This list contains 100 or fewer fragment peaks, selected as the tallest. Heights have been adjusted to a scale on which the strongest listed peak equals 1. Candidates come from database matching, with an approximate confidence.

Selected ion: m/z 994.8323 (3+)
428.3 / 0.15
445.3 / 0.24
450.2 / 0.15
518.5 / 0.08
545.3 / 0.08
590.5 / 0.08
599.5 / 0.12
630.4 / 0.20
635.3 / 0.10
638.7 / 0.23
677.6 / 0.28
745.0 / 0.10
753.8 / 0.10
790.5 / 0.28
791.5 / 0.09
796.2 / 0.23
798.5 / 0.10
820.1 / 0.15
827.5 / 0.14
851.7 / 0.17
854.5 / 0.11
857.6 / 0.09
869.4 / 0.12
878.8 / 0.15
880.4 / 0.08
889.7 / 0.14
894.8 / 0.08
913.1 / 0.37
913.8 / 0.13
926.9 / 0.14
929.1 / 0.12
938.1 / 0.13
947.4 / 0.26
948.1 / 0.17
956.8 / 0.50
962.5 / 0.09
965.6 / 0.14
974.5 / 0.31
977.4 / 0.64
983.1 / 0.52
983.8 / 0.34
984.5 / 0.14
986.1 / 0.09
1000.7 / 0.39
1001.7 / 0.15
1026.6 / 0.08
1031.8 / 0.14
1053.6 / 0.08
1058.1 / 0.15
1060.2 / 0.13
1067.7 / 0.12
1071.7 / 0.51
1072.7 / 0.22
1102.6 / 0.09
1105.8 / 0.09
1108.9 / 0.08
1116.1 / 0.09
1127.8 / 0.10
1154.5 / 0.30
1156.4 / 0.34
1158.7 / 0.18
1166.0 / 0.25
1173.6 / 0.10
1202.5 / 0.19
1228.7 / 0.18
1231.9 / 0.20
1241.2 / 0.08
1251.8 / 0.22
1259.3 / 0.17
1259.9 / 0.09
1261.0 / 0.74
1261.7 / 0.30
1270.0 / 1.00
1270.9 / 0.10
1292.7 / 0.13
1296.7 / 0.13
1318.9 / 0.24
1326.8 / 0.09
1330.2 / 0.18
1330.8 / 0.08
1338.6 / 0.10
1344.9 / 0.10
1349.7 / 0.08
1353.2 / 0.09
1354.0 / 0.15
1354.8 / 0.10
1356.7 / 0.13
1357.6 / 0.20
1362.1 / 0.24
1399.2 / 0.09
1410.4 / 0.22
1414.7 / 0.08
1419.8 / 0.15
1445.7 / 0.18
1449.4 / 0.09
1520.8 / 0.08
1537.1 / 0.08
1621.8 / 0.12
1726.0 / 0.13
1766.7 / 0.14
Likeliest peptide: DGSNAPITLSSTSITYDTSAPILDITSNK
Certainty: fairly high, 90%
PTMs: none | Molecular formula: C127H208N32O50 | Theoretical neutral mass: 2981.4717 Da | Share of listed intensity explained: 41% | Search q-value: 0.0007 | Measured neutral mass: 2981.475 Da
Peak assignments:
- y24^2, 1270.0
- y24-H2O^2, 1261.0
- b20-H2O^2, 983.1
- y10, 1071.7
- b19^2, 956.8
- y9, 1000.7
- b18^2, 913.1
- y6, 677.6
- y7, 790.5
- b5, 445.3
- b27^2, 1362.1
- b16-H2O^2, 796.2
- y10 M+1, 1072.7
- b13, 1231.9
- y11, 1158.7
- b15, 1445.7
- b9-H2O, 851.7
- b5-NH3, 428.3
- y15^2, 820.1
- y9 M+1, 1001.7
- b21-H2O^2, 1031.8
- b9, 869.4
- b14, 1344.9
- y7 M+1, 791.5
- y12, 1259.9
- b11-NH3, 1026.6
- y10-H2O, 1053.6
- y14-NH3, 1520.8

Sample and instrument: Species listed for the study: Bathymodiolus thermophilus and Bathymodiolus azoricus. Conditions of this sample: material: gill tissue. The peptides come from proteins digested with trypsin. The fragment scans are low resolution (about ±0.5 m/z).